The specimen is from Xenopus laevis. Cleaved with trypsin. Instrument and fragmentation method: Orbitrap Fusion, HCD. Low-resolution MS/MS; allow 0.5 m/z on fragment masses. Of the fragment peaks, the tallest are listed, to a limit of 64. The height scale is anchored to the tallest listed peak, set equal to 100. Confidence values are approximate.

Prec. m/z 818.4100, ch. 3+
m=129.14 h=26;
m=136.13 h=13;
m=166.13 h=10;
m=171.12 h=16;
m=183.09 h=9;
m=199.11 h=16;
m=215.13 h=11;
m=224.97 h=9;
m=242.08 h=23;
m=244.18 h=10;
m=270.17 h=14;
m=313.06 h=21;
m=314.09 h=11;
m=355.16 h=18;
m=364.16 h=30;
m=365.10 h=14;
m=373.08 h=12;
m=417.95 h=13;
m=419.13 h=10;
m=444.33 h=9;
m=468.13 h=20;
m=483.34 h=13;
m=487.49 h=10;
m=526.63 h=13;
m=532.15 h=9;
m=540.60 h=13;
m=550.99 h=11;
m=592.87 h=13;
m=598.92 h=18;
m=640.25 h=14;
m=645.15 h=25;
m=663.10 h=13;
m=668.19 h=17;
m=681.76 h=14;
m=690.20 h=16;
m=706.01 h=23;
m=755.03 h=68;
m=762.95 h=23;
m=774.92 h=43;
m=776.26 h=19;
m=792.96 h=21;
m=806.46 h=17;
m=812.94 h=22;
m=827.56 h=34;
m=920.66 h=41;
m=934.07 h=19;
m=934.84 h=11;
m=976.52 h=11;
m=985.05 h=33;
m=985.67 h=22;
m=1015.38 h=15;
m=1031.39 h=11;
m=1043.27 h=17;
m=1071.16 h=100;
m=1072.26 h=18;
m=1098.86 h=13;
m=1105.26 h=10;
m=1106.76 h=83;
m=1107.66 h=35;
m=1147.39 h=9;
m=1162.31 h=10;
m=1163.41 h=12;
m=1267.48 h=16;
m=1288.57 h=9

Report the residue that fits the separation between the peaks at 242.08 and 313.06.
The residue mass of alanine (A) is 71.04, which matches the gap of 70.98.

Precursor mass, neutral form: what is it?
2452.208 Da, where the mass equals 3 times (m/z − 1.00728).

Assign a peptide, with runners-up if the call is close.
[+42.0106]-AQAGDEWELSKENVQPLRQGR
Posterior probability: 99%
Next best: none found

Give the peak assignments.
215.13 y2-NH3 | 242.08 b2 | 313.06 b3 | 468.13 b5-NH3 | 598.92 y10++ | 663.10 y11++ | 762.95 y13++ | 774.92 y20-H2O+++ | 827.56 y14++ | 920.66 y15++ | 985.05 y16++ | 1071.16 y18++ | 1106.76 y19++

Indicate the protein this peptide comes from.
Bub1b protein (Bub1b, Q6GPT5), residues 16 to 36 (not unique: other genes encoding it, 2).